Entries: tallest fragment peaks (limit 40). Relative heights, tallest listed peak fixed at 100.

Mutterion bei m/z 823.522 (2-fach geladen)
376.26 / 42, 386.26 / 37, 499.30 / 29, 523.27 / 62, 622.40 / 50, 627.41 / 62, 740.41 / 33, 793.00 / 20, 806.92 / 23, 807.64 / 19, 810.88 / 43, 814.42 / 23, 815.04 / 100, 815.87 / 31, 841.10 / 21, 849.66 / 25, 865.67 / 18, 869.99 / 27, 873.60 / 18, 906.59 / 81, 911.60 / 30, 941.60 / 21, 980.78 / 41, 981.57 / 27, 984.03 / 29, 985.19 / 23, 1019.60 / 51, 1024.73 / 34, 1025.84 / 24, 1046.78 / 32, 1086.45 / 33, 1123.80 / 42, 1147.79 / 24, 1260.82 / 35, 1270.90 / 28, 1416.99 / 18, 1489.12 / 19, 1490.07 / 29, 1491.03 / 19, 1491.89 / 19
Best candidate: [+229.1629]-GVLQLGNIVFK[+229.1629]
Est. probability: 99%
Mods: a TMT 6/10/11-plex tag on the N-terminus and a TMT 6/10/11-plex tag on K11
Molecular formula: C72[13C]8H134N16[15N]2O18
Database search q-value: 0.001
Source protein: Myosin-9 (MYH9, P35579)
Organism: Homo sapiens
Precursor neutral mass: 1645.029 Da
Cleavage: one end was not made by the enzyme
Order not shown by the fragments: G1-V2
Peak labels: y1 at 376.26, b2 at 386.26, b3 at 499.30, y2 at 523.27, y3 at 622.40, b4 at 627.41, b5 at 740.41, parent-H2O++ at 814.42, y5 at 849.66, y6 at 906.59, b7 at 911.60, y7 at 1019.60, b8 at 1024.73, b8 M+1 at 1025.84, b9 at 1123.80, y8 at 1147.79, y9 at 1260.82, b10 at 1270.90

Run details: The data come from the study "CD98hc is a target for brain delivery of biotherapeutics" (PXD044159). The biological material was derived from Homo sapiens. Protease for the digest: trypsin. How were the spectra acquired? On Orbitrap Fusion, using CID. Fragment masses are of low resolution, good to about 0.5 m/z.